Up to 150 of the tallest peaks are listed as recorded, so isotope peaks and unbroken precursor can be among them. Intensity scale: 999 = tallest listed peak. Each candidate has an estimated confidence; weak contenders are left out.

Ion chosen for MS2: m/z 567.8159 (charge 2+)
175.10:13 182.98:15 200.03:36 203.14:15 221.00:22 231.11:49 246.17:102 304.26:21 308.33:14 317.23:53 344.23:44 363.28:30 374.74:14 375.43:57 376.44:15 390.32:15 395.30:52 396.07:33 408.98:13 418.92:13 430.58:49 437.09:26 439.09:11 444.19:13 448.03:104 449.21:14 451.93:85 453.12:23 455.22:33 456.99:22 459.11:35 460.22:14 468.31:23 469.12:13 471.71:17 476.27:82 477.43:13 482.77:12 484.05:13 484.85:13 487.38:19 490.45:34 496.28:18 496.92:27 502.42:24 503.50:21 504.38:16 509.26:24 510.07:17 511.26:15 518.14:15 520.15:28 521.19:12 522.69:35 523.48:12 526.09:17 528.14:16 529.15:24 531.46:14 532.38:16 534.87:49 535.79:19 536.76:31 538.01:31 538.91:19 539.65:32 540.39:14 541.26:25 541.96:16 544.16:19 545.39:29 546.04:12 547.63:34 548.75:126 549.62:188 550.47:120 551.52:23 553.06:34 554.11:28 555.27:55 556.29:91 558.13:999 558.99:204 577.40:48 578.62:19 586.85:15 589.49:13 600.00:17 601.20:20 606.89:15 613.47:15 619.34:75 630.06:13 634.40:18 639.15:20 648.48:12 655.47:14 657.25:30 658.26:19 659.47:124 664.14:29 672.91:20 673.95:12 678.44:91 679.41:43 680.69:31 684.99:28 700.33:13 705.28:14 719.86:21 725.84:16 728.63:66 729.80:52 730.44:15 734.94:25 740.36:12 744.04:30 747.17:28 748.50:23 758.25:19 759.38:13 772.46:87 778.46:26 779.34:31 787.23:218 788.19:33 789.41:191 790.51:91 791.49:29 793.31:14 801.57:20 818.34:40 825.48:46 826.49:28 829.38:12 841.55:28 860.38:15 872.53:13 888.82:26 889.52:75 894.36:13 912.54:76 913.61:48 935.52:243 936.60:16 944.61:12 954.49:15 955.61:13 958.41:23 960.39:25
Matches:
#1 AQYITQIAAR: almost certain, 99%
PTMs: none; Chemical formula: C50H83N15O15; Mass error: -1.8 ppm; Backbone bonds with an ion: 6 of 9; Order not shown by the fragments: A1-Q2, Q6-I7, A9-R10
Ion assignments: 246.17 = y2 | 317.23 = y3 | 659.47 = y6 | 772.46 = y7 | 935.52 = y8 | 200.03 = b2 | 363.28 = b3 | 476.27 = b4 | 577.40 = b5 | 889.52 = b8 | 477.43 = b4 isotope | 936.60 = y8 isotope

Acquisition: The study's record names Bathymodiolus thermophilus and Bathymodiolus azoricus. The sample: material: gill tissue. Proteolytic enzyme: trypsin. Fragment masses are of low resolution, good to about 0.5 m/z.